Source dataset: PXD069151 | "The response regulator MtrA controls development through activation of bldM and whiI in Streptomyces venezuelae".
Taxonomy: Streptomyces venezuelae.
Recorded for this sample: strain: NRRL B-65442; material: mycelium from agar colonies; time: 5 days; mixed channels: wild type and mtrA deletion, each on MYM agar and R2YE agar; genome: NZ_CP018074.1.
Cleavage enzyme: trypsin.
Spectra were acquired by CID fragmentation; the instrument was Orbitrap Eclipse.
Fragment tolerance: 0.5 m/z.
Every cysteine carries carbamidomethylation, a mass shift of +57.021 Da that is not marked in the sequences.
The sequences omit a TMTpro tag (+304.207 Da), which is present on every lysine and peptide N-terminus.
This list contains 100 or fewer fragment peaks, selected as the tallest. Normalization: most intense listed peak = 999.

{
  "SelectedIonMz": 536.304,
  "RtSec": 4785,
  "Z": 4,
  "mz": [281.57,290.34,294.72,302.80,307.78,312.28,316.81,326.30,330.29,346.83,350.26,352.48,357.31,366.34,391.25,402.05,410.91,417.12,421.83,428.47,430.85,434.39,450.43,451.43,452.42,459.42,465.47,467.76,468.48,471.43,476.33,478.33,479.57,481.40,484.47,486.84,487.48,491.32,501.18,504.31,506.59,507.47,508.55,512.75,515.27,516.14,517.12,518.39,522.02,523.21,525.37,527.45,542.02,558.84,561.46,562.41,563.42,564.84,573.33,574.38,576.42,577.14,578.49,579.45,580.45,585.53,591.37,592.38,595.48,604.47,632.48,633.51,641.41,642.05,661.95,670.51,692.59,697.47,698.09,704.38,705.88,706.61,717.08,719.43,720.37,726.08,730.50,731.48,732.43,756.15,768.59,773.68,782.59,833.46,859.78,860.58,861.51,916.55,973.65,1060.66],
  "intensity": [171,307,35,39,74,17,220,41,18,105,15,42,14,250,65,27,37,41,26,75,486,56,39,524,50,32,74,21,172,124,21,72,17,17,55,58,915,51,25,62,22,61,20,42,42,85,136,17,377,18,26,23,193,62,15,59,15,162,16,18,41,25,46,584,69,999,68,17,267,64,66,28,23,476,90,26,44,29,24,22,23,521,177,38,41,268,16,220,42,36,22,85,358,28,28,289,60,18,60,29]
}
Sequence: ETPVELSFDQIQK
Confidence: high
Modified residues: only the fixed ones | Monoisotopic mass: 2141.1865 Da | Backbone bonds with an ion: 10 of 12 | Source protein: Transcription termination/antitermination protein NusG (nusG, A0A5P2AW47) | Position in protein: 288-300 | Organism: Streptomyces venezuelae | Observed mass: 2141.187 Da
Labelled peaks: 585.53 (y7++), 487.48 (b6++), 579.45 (y2), 451.43 (y1), 706.61 (y9++), 430.85 (b5++), 642.05 (y8++), 522.02 (b7-H2O++), 782.59 (b11++), 290.34 (y2++), 860.58 (b5), 726.08 (b10++), 595.48 (b8-H2O++), 366.34 (b4++), 731.48 (b4), 316.81 (b3++), 542.02 (y6++), 717.08 (b10-H2O++), 468.48 (y5++), 346.83 (y3++), 661.95 (b9++), 773.68 (b11-H2O++), 580.45 (y2 isotope), 632.48 (b3), 507.47 (a2), 973.65 (b6), 861.51 (b5 isotope), 452.42 (y1 isotope), 692.59 (y3), 732.43 (b4 isotope), 1060.66 (b7), 633.51 (b3 isotope)